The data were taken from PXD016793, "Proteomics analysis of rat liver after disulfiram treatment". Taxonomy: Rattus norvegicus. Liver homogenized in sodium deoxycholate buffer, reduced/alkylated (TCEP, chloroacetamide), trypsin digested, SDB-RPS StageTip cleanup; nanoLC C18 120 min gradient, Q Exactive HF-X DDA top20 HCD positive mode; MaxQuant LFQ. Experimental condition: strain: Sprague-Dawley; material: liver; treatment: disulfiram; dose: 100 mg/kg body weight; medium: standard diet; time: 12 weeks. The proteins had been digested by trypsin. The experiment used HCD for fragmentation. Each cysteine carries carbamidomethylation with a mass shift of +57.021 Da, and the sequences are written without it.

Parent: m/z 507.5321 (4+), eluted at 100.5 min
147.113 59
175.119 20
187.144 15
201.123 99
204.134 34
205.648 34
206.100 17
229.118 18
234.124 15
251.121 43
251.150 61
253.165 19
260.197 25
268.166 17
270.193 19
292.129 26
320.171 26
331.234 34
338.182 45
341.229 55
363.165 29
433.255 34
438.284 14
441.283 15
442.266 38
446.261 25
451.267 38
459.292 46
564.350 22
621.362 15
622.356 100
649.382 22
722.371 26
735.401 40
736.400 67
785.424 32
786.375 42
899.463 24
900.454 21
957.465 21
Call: LRAPPNATLEHFYLTVGK [90%]
Formula: C94H147N25O25
Monoisotopic mass: 2026.1000 Da
Precursor error: -0.3 ppm
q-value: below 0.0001
Protein: Ceramide synthase 2 (Cers2, Q3T1K1)
Position in protein: 76-93
Fragment annotation:
y1 147.113
y2 204.134
b2-NH3 253.165
b5²⁺ 268.166
b2 270.193
b3 341.229
b4 438.284
b6 649.382